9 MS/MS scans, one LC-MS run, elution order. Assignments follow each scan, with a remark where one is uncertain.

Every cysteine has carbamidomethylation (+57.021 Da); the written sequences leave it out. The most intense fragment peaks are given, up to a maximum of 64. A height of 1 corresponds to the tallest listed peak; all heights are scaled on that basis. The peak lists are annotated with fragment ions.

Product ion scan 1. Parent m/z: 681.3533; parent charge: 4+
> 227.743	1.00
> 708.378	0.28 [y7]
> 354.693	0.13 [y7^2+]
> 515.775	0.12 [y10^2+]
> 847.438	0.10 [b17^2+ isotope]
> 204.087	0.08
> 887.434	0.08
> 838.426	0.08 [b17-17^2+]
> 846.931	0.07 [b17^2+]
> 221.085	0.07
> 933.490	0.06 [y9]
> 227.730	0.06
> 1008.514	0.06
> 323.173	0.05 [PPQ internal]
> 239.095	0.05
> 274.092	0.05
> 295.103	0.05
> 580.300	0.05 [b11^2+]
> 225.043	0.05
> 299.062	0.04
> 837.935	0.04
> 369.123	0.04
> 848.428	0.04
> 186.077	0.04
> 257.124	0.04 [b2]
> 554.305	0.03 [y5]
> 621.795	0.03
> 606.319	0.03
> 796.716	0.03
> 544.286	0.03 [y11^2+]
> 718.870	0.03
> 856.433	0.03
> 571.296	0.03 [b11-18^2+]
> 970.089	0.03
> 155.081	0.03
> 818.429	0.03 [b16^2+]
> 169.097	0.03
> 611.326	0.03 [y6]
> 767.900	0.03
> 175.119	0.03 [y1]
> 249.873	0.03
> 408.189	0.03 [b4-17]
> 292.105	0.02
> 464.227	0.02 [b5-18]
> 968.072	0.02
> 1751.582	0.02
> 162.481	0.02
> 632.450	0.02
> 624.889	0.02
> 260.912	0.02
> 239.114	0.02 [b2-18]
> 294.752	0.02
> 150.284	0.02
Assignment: QQPAGPPAQQRPPPQGGPPQPGPGPQR (prob. 90%)
Modified residues: none; Chemical formula: C118H184N40O35; Backbone bonds with an ion: 9 of 26; Residues whose order the peaks leave open: P3-R11, P12-G16, P19-Q20, P23-Q26

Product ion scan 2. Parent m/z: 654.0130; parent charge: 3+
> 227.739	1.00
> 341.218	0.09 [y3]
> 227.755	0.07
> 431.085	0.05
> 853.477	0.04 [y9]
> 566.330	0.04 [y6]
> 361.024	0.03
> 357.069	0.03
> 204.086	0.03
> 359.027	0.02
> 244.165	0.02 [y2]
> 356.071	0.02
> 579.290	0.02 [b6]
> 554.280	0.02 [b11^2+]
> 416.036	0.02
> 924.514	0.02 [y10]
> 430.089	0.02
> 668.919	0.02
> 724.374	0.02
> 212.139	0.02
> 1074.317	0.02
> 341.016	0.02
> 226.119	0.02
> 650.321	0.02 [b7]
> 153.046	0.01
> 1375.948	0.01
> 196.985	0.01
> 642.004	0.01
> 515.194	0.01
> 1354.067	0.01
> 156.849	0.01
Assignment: QAGPPQATRQ(deam)ASISGPAPPK (prob. 75%) or QAGPPQ(deam)ATRQASISGPAPPK (prob. 10%) or Q(deam)AGPPQATRQASISGPAPPK (prob. 5%)

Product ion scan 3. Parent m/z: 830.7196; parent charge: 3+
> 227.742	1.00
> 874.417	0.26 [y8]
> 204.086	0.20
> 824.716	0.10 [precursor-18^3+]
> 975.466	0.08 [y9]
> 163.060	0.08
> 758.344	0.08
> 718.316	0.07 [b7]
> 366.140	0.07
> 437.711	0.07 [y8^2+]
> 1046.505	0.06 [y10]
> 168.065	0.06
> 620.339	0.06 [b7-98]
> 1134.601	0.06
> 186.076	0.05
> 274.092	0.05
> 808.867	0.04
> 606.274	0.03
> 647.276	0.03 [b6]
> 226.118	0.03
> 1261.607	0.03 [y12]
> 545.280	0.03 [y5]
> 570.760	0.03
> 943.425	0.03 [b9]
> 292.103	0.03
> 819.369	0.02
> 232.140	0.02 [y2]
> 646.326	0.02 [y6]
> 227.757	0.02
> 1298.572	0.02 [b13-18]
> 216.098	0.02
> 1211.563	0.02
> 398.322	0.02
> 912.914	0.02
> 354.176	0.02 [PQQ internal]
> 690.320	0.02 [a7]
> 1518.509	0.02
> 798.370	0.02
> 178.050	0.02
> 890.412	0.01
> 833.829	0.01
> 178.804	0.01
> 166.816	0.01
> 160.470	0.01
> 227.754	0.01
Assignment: LPS(ph)PTAAPQQSASQATPMTQGQGR (prob. 75%) or LPSPT(ph)AAPQQSASQATPMTQGQGR (prob. 5%)

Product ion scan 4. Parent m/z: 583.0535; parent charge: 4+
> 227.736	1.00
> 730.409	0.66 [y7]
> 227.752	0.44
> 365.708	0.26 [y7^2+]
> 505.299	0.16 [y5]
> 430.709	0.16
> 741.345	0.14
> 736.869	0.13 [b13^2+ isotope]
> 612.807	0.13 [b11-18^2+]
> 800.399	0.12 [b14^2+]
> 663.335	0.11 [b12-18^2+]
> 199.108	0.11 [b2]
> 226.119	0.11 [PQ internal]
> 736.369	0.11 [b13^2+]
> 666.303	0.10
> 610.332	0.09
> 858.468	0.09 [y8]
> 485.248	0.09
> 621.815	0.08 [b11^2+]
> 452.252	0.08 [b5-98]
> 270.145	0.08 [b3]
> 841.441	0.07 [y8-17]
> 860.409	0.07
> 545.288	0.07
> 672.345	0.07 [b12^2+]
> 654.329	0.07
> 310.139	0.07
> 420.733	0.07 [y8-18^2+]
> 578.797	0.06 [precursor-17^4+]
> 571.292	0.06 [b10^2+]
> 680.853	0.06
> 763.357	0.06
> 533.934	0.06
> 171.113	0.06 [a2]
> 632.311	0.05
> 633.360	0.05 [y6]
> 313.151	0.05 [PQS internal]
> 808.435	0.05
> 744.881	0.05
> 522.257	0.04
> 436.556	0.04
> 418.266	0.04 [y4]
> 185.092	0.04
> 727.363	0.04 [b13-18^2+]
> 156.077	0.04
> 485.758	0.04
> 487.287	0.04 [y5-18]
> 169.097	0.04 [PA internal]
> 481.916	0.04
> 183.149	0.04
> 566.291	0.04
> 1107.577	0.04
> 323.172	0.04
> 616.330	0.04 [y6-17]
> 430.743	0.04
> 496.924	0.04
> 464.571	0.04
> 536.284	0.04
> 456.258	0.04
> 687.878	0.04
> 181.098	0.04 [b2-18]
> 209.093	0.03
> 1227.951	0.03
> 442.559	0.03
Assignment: TPALS(ph)PQRPLTTQQPQSGTLK (prob. 95%)
Modified residues: phosphorylation on S5; Chemical formula: C97H166N29O35P; Backbone bonds with an ion: 10 of 20; Residues whose order the peaks leave open: T1-P2, L4-L10, G18-K21

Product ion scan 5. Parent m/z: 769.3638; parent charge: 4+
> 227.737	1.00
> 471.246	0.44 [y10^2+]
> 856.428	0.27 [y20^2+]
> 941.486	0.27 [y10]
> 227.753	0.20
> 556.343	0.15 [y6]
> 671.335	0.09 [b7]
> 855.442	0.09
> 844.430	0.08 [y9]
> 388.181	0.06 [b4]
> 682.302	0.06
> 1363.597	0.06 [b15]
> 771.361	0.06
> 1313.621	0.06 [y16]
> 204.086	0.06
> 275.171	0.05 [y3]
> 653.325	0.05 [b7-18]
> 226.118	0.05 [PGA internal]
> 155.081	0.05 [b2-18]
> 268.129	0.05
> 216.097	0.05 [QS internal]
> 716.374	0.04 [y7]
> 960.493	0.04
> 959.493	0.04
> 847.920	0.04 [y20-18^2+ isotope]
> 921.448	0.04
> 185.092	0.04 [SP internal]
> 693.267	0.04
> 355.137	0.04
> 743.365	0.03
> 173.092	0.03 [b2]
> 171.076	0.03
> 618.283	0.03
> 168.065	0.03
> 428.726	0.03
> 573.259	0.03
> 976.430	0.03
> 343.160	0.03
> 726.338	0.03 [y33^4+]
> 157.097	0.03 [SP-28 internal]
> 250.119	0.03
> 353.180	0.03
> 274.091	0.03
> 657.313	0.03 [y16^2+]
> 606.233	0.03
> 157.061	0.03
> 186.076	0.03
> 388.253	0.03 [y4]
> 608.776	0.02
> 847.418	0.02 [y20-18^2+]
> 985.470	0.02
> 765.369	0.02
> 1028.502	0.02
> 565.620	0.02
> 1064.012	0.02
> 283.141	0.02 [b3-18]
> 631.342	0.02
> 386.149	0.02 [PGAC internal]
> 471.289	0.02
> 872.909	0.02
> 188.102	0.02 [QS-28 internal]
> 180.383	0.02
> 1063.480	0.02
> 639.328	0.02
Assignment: ATQSPSVSSSSSGAEPSTLGGGGGSPGACPALGAK (prob. 90%)
Modified residues: only the fixed ones; Chemical formula: C124H204N38O51S; Backbone bonds with an ion: 11 of 34; Residues whose order the peaks leave open: A1-T2, Q3-S4, P5-V7, S8-E15, P16-L19, G20-S25, G27-A28, P30-A31, G33-K35

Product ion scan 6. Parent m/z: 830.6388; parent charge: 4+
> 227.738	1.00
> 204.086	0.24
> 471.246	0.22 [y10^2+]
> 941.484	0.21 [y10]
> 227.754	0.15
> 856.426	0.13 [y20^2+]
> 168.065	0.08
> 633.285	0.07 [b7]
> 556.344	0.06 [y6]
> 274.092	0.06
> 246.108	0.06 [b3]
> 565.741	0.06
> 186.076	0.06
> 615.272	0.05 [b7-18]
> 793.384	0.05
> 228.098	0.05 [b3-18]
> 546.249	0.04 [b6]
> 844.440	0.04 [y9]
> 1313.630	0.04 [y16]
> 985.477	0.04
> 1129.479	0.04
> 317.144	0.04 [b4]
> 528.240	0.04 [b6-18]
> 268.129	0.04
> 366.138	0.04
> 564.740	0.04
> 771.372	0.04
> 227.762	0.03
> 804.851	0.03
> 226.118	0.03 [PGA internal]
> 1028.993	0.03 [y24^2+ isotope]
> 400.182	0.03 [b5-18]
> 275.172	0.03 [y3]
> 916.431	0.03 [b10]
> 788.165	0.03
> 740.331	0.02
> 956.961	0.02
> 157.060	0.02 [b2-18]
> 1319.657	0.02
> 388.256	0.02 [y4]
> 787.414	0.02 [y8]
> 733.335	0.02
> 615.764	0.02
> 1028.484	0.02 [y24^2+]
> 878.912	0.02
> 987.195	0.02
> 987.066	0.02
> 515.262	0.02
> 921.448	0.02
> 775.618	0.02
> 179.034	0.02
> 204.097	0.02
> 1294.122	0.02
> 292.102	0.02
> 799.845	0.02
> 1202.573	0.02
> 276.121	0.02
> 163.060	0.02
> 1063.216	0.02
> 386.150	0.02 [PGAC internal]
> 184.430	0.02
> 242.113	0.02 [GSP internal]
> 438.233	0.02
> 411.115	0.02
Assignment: SSAATQSPSVSSSSSGAEPSTLGGGGGSPGACPALGAK (prob. 90%)
Modified residues: only the fixed ones; Chemical formula: C133H219N41O56S; Backbone bonds with an ion: 14 of 37; Residues whose order the peaks leave open: S1-A3, T5-Q6, P8-V10, S15-E18, P19-L22, G23-S28, A31-C32, P33-A34, G36-K38

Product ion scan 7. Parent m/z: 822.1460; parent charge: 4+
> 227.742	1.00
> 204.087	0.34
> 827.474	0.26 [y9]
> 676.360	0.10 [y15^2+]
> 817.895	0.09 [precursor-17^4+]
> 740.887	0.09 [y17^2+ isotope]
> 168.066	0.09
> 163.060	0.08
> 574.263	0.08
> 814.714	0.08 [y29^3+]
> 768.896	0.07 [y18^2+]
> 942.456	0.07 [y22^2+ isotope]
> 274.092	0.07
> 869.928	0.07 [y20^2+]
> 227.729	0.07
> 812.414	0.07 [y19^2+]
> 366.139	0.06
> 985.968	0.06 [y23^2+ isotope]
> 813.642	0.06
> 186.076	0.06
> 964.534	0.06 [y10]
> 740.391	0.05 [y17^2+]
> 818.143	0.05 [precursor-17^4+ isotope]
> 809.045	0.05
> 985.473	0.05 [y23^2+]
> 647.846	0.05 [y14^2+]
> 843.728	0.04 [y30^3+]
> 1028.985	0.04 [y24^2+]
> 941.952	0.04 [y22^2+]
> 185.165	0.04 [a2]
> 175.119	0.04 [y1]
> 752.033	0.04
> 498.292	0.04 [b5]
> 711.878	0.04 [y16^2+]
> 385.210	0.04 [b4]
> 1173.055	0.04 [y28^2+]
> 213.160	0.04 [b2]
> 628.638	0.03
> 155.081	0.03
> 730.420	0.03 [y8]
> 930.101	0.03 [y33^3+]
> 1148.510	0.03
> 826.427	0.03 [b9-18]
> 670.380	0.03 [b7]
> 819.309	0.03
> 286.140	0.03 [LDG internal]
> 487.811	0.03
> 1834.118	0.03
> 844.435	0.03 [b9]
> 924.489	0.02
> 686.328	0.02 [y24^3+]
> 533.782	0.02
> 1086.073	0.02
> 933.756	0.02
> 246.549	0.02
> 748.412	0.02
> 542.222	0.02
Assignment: VLDGLTASSPGSGSSSGSN(deam)SGGAGSGSVHPGGTAGVLR (prob. 98%)
Modified residues: deamidation on N19; Chemical formula: C132H217N43O55; Backbone bonds with an ion: 21 of 37; Residues whose order the peaks leave open: V1-L2, D3-G4, T6-A7, G11-S14, G17-S18, S25-V28, G31-L37

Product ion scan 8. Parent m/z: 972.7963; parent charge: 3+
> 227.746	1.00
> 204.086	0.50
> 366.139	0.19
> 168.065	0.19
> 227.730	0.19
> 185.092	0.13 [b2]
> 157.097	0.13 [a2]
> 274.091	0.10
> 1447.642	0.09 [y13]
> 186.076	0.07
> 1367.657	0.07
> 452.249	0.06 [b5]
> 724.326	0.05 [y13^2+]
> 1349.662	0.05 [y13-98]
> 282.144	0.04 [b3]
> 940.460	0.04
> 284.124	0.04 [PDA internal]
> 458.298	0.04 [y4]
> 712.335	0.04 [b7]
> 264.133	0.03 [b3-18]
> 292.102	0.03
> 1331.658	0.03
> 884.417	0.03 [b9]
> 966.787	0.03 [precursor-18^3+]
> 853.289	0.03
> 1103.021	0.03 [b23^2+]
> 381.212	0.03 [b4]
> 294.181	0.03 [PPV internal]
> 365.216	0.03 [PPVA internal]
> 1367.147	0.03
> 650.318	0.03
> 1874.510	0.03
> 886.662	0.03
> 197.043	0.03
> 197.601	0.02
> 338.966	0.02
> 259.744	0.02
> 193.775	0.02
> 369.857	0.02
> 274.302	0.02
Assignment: SPPVAMETASTGVAAVPDALDHSSS(ph)PTLK (prob. 45%) or SPPVAMETASTGVAAVPDALDHS(ph)SSPTLK (prob. 25%) or SPPVAMETASTGVAAVPDALDHSS(ph)SPTLK (prob. 15%)

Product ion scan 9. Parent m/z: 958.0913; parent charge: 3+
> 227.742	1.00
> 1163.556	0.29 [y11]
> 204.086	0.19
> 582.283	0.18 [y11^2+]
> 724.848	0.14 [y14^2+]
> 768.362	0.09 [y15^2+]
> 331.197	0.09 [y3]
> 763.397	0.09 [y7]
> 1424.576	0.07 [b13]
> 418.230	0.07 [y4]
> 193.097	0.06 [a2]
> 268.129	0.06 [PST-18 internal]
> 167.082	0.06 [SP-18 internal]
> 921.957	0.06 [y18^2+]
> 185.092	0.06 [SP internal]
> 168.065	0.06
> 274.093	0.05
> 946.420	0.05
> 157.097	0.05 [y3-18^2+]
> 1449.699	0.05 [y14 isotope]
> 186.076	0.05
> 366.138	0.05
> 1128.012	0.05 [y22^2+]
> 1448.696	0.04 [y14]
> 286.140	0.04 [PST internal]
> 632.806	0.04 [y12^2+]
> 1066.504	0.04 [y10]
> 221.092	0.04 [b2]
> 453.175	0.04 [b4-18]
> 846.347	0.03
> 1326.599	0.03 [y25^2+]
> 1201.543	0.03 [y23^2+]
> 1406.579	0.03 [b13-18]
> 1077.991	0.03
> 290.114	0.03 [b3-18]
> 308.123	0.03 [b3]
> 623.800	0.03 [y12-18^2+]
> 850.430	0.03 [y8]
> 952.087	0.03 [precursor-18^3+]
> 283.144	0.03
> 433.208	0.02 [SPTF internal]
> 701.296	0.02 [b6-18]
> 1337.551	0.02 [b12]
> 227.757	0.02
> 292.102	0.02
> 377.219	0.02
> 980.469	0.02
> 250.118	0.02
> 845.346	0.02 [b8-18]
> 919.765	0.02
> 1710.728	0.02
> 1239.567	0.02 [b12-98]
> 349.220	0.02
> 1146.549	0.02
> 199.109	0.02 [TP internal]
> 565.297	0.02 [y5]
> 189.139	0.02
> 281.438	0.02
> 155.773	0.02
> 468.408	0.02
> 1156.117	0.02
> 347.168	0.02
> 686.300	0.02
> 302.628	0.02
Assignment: GYSYFTGSS(ph)PPLSPSTPSESPTFSPSK (prob. 75%) or GYSYFTGS(ph)SPPLSPSTPSESPTFSPSK (prob. 20%) or GYSYFT(ph)GSSPPLSPSTPSESPTFSPSK (prob. 5%)

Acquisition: Protein digestion was performed with trypsin. Fragmentation was done with HCD.